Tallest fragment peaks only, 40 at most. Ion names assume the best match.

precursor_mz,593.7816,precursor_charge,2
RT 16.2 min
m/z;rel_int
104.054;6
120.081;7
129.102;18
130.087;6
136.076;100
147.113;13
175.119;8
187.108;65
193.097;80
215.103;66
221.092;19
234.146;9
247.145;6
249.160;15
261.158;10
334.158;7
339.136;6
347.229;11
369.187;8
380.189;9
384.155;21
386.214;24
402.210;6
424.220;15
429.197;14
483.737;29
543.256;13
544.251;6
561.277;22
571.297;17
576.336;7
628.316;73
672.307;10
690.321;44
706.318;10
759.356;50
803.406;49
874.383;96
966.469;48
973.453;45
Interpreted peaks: 129.102 y(1)-H2O | 130.087 y(1)-NH3 | 136.076 imm. Y | 147.113 y(1) | 193.097 a(2) | 221.092 b(2) | 261.158 y(2) | 384.155 b(3) | 402.210 y(6)²⁺ | 424.220 y(3) | 483.737 y(7)²⁺ | 543.256 int YIEH | 544.251 y(4)-NH3 | 561.277 y(4) | 672.307 y(5)-H2O | 690.321 y(5) | 803.406 y(6) | 966.469 y(7)
Matches:
  GYYIEHYNK (confidence 0.99)
Formula: C56H75N13O16
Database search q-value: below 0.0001
From protein: Uncharacterized protein (Celly_1607, F0RA87)
Position in protein: 67-75
Protein's organism: Cellulophaga lytica
Probably mixed in: DVVDMGGQPNR [z=2] - 175.119 y(1) | 215.103 b(2) | 386.214 y(3) | 429.197 b(4) | 571.297 y(5) | 628.316 y(6) | 759.356 y(7) | 874.383 y(8) | 973.453 y(9)

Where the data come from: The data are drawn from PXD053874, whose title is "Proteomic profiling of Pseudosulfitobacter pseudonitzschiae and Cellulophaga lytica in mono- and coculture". The study's record names Cellulophaga lytica and Pseudosulfitobacter pseudonitzschiae. Sample conditions: material: cells from agar colonies; medium: RMAR agar (1.2% agar). Enzymatic digestion was performed using trypsin. Spectra were acquired by HCD fragmentation; the instrument was Orbitrap Exploris 480.